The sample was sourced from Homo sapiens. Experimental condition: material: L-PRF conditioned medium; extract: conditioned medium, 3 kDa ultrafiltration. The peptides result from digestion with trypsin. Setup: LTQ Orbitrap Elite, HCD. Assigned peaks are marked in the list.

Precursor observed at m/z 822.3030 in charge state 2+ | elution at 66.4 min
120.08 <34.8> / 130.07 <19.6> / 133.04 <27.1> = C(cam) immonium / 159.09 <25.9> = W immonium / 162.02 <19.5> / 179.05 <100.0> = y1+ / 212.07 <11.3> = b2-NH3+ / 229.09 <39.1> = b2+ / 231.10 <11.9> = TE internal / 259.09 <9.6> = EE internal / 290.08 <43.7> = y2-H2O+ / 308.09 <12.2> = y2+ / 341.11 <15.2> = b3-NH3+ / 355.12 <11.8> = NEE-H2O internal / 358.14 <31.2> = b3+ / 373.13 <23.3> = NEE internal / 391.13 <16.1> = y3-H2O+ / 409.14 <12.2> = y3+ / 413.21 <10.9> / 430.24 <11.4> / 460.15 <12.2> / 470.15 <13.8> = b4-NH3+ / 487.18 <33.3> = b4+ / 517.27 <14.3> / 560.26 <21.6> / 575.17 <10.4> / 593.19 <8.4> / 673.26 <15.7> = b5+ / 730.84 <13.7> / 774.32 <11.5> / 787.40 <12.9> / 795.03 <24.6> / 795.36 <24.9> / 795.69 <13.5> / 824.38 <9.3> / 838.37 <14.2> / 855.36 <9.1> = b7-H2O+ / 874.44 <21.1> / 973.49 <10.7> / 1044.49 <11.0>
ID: NNEEWTVDSC[Carbamidomethyl]TEC[Carbamidomethyl] 99%
Modified residues: carbamidomethylation on C10 and carbamidomethylation on C13 | Elemental formula: C64H94N18O29S2 | Theoretical neutral mass: 1642.5876 Da | Error: +2.4 ppm | Explained intensity: 58% | Backbone bonds with an ion: 7 of 12 | Source protein: Thrombospondin-1 (THBS1, P07996) | Taxon: Homo sapiens | Measured neutral mass: 1642.591 Da | Peptide ends: one end was not made by the enzyme | Order taken from the database: T6-C10